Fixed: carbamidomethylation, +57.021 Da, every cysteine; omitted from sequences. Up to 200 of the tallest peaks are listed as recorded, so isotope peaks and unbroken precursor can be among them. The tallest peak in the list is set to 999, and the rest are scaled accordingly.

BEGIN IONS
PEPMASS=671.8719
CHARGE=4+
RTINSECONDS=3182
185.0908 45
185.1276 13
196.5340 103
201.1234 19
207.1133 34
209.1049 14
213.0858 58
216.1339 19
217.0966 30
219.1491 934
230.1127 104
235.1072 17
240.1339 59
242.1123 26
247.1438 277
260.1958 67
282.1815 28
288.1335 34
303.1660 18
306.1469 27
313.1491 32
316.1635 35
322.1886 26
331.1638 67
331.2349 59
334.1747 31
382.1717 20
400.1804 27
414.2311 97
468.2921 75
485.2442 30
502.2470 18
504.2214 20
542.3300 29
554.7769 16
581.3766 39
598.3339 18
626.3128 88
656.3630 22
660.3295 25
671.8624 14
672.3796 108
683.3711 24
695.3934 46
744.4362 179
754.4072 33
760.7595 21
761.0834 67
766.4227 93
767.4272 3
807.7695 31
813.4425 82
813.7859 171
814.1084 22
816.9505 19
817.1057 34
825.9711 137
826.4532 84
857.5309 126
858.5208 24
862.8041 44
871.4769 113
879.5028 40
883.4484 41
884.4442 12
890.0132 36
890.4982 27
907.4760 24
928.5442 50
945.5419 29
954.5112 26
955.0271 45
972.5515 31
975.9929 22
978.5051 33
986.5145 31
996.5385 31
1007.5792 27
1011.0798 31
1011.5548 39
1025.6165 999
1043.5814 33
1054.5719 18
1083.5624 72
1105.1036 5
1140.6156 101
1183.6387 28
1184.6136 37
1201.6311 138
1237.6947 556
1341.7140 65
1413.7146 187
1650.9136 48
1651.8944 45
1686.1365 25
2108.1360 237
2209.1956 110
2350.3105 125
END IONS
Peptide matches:
1. VFSAATSLEKPTSKPDPAIYLHALK (99%)
Theoretical neutral mass: 2683.4585 Da
Precursor mass error: -0.0 ppm
Intensity explained: 65%
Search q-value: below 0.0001
Source protein: Uncharacterized protein (SMACR_02584, A0A8S8ZY91)
Residues: 147-171
Organism: Sordaria macrospora
Precursor neutral mass: 2683.458 Da
Labelled peaks:
* 185.0908 = internal PD-28
* 185.1276 = internal AI
* 201.1234 = internal SL
* 207.1133 = internal FS-28
* 209.1049 = internal HA
* 213.0858 = internal PD
* 216.1339 = internal SK
* 217.0966 = internal FS-18
* 219.1491 = a2
* 230.1127 = internal SAA
* 235.1072 = internal FS
* 247.1438 = b2
* 260.1958 = y2
* 282.1815 = internal PAI
* 288.1335 = internal FSA-18
* 306.1469 = internal FSA
* 316.1635 = b3-18
* 322.1886 = internal LHA
* 331.2349 = y3
* 334.1747 = b3
* 414.2311 = internal KPTS
* 468.2921 = y4
* 581.3766 = y5
* 626.3128 = internal PTSKPD
* 744.4362 = y6
* 760.7595 = y21(3+)
* 813.4425 = y23(3+)
* 816.9505 = y15-18(2+)
* 825.9711 = y15(2+)
* 857.5309 = y7
* 890.0132 = y16(2+)
* 928.5442 = y8
* 945.5419 = y17-18(2+)
* 1011.0798 = y18(2+)
* 1025.6165 = y9
* 1054.5719 = y19(2+)
* 1105.1036 = y20(2+)
* 1140.6156 = y21(2+)
* 1237.6947 = y11
* 1650.9136 = y15
* 2108.1360 = y19
* 2209.1956 = y20

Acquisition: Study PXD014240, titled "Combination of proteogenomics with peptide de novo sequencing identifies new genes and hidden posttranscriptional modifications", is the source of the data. Species of origin: Sordaria macrospora. Digestion: trypsin.